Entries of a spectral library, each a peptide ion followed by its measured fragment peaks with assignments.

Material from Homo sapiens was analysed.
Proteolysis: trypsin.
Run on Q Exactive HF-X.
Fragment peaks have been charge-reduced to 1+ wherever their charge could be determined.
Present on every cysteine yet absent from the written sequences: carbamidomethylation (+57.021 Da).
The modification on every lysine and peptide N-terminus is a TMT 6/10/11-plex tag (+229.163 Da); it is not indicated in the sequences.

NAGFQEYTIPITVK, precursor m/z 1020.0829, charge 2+
101.071[2.6] <Imm-Q>
110.071[3.6]
120.081[3.0] <Imm-F>
136.076[5.9] <Imm-Y>
173.149[5.1]
175.119[5.7]
176.160[3.6]
183.149[5.8] <internal IP-CO>
186.153[4.3]
188.160[2.6]
201.087[2.6]
211.144[4.8] <internal IP>
227.102[2.2]
230.170[61.9] <intact tag>
247.196[2.3]
248.181[2.8]
294.181[5.8] <internal TIP-H2O>
312.192[5.8] <internal TIP>
313.243[2.1]
316.217[5.9] <a1>
344.213[24.7] <b1>
376.275[48.0] <y1>
387.255[9.6] <a2>
393.249[2.3]
415.250[16.2] <b2>
472.272[19.7] <b3>
475.344[18.8] <y2>
576.392[30.8] <y3>
591.346[12.3] <a4>
619.341[18.4] <b4>
628.400[3.2]
632.411[2.4]
636.367[2.5]
689.476[2.5] <y4>
719.404[5.1] <a5>
742.501[2.0]
747.399[20.7] <b5>
768.519[3.5] <y5-H2O>
786.529[100.0] <y5>
848.447[6.5] <a6>
876.442[32.2] <b6>
887.469[3.7]
899.613[9.1] <y6>
1000.662[7.4] <y7>
1011.510[5.8] <a7>
1015.508[5.7]
1039.505[22.9] <b7>
1096.526[9.8]
1112.556[6.7] <a8>
1115.581[2.9]
1122.541[22.3] <b8-H2O>
1140.552[40.9] <b8>
1163.725[5.6] <y8>
1209.614[4.9]
1225.641[6.3] <a9>
1235.624[14.0] <b9-H2O>
1237.617[3.1]
1253.636[24.0] <b9>
1292.765[2.9] <y9>
1463.770[3.2] <b11>
1882.041[2.5]
1885.037[3.3]
2022.136[11.2]
2039.159[45.2] <parent>
Assignment confidence: firm

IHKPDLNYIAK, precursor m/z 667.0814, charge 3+
101.071[4.9]
102.055[4.4]
110.071[19.2] <Imm-H>
120.081[8.0]
133.043[4.2]
136.076[9.6] <Imm-Y>
156.123[6.8]
157.133[4.1]
158.093[3.5]
173.150[6.5]
175.119[10.6]
178.053[10.7]
186.153[3.4]
202.083[4.3]
213.087[3.9] <internal PD>
214.085[15.5]
228.135[4.7] <internal LN>
230.170[100.0] <intact tag>
248.181[19.9]
287.172[5.1]
313.244[5.0]
315.167[5.6]
315.260[12.8] <a1>
343.254[18.1] <b1>
376.276[48.0] <y1>
386.260[8.5]
405.292[5.3]
436.197[5.6]
447.313[21.3] <y2>
473.330[3.7]
480.314[6.9] <b2>
495.324[3.7] <internal HK>
505.319[13.6]
536.332[5.3]
544.281[3.4]
560.398[11.1] <y3>
576.357[8.4]
577.359[15.4]
585.382[9.0]
596.344[9.3]
656.419[4.7]
682.453[5.6]
689.438[6.4]
690.443[16.2]
723.461[4.9] <y4>
782.464[3.6]
784.479[4.2]
828.997[5.3] <y10++>
837.503[4.2] <y5>
837.571[17.5] <b3>
894.530[4.7]
918.551[3.7]
919.558[5.5]
950.590[11.5] <y6>
1049.652[45.4] <b5>
1162.667[21.7] <y8>
1276.776[19.6] <b7>
1332.932[11.3]
1411.849[10.6] <a8>
1439.841[6.9] <b8>
1519.928[6.0] <y9>
1552.926[5.7] <b9>
1688.999[4.0]
1843.109[22.7]
Assignment confidence: firm